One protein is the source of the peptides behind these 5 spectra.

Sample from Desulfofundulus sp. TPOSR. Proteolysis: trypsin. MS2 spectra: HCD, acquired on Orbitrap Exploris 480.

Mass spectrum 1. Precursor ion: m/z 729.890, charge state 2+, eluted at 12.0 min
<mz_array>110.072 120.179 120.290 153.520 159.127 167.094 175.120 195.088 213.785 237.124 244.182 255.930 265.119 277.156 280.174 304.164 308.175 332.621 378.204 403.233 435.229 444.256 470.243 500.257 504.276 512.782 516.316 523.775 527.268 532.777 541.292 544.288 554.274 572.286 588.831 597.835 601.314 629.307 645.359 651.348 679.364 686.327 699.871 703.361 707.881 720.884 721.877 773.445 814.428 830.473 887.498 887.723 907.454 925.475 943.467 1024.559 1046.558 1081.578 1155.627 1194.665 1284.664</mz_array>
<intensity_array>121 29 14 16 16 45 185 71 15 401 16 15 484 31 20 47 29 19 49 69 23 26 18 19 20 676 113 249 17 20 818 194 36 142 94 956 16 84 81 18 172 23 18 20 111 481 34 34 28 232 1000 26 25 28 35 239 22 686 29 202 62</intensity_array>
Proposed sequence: TYIGHGGKEIVER [firm]
Fragment matches:
m/z 110.07: imm. H
m/z 167.09: int(GH-CO)
m/z 175.12: y1
m/z 195.09: int(GH)
m/z 237.12: a2
m/z 265.12: b2
m/z 277.16: int(YI)
m/z 304.16: y2
m/z 308.18: int(IGH)
m/z 378.20: b3
m/z 403.23: y3
m/z 435.23: b4
m/z 444.26: y8^2+
m/z 512.78: y9^2+
m/z 516.32: y4
m/z 532.78: y10-NH3^2+
m/z 541.29: y10^2+
m/z 544.29: a5
m/z 554.27: b5-H2O
m/z 572.29: b5
m/z 588.83: y11-H2O^2+
m/z 597.84: y11^2+
m/z 601.31: a6
m/z 629.31: b6
m/z 645.36: y5
m/z 679.36: y12^2+
m/z 686.33: b7
m/z 720.88: parent-H2O^2+
m/z 814.43: b8
m/z 830.47: y7
m/z 887.50: y8
m/z 943.47: b9
m/z 1024.56: y9
m/z 1081.58: y10
m/z 1155.63: b11
m/z 1194.67: y11
m/z 1284.66: b12

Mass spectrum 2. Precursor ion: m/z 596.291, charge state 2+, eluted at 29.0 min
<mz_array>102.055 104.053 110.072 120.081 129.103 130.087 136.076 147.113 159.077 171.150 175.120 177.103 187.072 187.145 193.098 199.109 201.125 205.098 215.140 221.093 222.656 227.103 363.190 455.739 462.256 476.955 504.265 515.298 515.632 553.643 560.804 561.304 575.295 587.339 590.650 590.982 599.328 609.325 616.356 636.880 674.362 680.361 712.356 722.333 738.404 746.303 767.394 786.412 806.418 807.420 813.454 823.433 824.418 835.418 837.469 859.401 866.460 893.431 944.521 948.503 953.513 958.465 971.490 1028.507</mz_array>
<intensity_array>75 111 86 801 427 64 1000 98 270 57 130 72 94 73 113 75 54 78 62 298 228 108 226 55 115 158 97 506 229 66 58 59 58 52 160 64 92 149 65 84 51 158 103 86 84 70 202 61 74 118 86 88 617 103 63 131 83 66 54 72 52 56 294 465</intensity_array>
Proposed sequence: YGFGSAFVTDK [firm]
Fragment matches:
m/z 120.08: imm. F
m/z 129.10: y1-H2O
m/z 130.09: y1-NH3
m/z 136.08: imm. Y
m/z 147.11: y1
m/z 159.08: int(SA)
m/z 177.10: int(GF-CO)
m/z 193.10: a2
m/z 201.13: int(VT)
m/z 205.10: int(GF)
m/z 221.09: b2
m/z 363.19: y3
m/z 462.26: y4
m/z 609.33: y5
m/z 680.36: y6
m/z 767.39: y7
m/z 824.42: y8
m/z 971.49: y9
m/z 1028.51: y10

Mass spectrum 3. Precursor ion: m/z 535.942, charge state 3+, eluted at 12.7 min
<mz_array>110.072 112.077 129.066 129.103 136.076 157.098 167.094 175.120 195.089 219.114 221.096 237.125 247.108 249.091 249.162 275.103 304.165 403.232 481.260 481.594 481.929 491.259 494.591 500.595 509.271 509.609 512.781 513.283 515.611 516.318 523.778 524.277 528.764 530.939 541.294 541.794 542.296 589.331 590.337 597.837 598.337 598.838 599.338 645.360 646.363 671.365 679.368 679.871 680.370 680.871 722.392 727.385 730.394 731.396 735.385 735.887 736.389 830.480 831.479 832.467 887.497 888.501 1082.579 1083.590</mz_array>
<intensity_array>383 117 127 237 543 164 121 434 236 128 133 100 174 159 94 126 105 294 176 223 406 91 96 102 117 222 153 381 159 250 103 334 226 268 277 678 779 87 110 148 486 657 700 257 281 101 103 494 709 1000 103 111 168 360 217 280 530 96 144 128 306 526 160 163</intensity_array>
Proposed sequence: M[Oxidation]TYIGHGGKEIVER [firm]
Fragment matches:
m/z 110.07: imm. H
m/z 136.08: imm. Y
m/z 175.12: y1
m/z 221.10: a2
m/z 249.09: b2
m/z 304.17: y2
m/z 403.23: y3
m/z 512.78: y9^2+
m/z 516.32: y4
m/z 541.29: y10^2+
m/z 597.84: y11^2+
m/z 645.36: y5
m/z 679.37: y12^2+
m/z 830.48: y7
m/z 887.50: y8

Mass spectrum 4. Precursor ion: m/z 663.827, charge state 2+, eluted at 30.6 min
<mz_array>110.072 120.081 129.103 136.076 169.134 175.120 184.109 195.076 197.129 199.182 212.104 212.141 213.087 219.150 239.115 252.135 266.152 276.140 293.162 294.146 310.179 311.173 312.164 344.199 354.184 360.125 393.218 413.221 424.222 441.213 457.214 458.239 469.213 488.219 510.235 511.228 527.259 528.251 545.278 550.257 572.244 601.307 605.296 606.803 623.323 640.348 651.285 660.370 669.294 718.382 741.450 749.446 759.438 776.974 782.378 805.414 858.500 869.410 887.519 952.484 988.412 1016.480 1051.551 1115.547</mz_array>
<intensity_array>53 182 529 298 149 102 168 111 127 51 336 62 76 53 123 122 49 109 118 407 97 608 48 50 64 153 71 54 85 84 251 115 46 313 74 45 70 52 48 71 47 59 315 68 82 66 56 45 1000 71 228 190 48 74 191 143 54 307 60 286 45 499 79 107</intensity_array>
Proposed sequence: NPVFSLPDM[Oxidation]KY [firm]
Fragment matches:
m/z 120.08: imm. F
m/z 136.08: imm. Y
m/z 169.13: int(PV-CO)
m/z 184.11: a2
m/z 195.08: b2-NH3
m/z 197.13: int(PV)
m/z 212.10: b2
m/z 213.09: int(PD)
m/z 276.14: int(M[Oxidation]K)
m/z 293.16: b3-H2O
m/z 294.15: b3-NH3
m/z 310.18: y2
m/z 311.17: b3
m/z 344.20: int(PVF)
m/z 360.13: int(PDM[Oxidation])
m/z 393.22: y3-CH4SO
m/z 441.21: b4-NH3
m/z 457.21: y3
m/z 458.24: b4
m/z 488.22: int(PDM[Oxidation]K)
m/z 527.26: b5-H2O
m/z 528.25: b5-NH3
m/z 545.28: b5
m/z 572.24: y4
m/z 605.30: y5-CH4SO
m/z 606.80: y10^2+
m/z 640.35: b6-H2O
m/z 651.29: y5-H2O
m/z 669.29: y5
m/z 718.38: y6-CH4SO
m/z 782.38: y6
m/z 805.41: y7-CH4SO
m/z 869.41: y7
m/z 952.48: y8-CH4SO
m/z 1016.48: y8
m/z 1051.55: y9-CH4SO
m/z 1115.55: y9

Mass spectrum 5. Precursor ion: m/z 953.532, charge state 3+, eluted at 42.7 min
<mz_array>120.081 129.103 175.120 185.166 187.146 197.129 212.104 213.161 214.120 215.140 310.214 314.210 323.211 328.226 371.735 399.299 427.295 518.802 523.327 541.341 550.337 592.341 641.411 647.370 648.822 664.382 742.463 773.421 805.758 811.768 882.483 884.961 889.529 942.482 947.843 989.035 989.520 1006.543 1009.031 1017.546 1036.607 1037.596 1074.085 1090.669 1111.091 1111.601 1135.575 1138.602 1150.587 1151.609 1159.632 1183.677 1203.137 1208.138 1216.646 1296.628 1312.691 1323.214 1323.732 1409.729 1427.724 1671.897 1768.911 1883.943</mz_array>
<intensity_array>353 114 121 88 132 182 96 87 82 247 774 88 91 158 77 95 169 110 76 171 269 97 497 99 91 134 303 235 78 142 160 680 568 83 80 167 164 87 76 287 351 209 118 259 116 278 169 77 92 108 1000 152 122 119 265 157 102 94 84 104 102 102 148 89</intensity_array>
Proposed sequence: ITLVNPPKINPPFDEFFFTPKQLR [firm]
Fragment matches:
m/z 120.08: imm. F
m/z 175.12: y1
m/z 185.17: int(LV-CO)
m/z 187.15: a2
m/z 197.13: b2-H2O
m/z 212.10: int(NP)
m/z 213.16: int(LV)
m/z 214.12: int(VN)
m/z 215.14: b2
m/z 310.21: b3-H2O
m/z 314.21: int(TLV)
m/z 323.21: int(PPK)
m/z 328.23: b3
m/z 371.74: y6^2+
m/z 399.30: a4
m/z 427.30: b4
m/z 518.80: y8^2+
m/z 523.33: b5-H2O
m/z 541.34: b5
m/z 550.34: int(PPKIN)
m/z 592.34: y9^2+
m/z 641.41: y5
m/z 742.46: y6
m/z 884.96: y14^2+
m/z 889.53: y7
m/z 947.84: parent-NH3^3+
m/z 989.52: y16-H2O^2+
m/z 1036.61: y8
m/z 1090.67: b10
m/z 1111.09: y18^2+
m/z 1111.60: y18^2+ M+1
m/z 1159.63: y19^2+
m/z 1183.68: y9
m/z 1208.14: y20-NH3^2+
m/z 1216.65: y20^2+
m/z 1312.69: y10
m/z 1409.73: y11-H2O
m/z 1427.72: y11
m/z 1768.91: y14

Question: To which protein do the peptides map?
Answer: sulfate adenylyltransferase (SAMN02745219_03055, A0A1M6L4S9, Desulfofundulus thermosubterraneus).

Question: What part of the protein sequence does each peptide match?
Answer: MTYIGHGGKEIVER (1-14), TYIGHGGKEIVER (2-14), ITLVNPPKINPPFDEFFFTPKQLR (155-178), YGFGSAFVTDK (394-404), NPVFSLPDMKY (410-420).

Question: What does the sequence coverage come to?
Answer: Sequence coverage: 60/420 residues, 14%.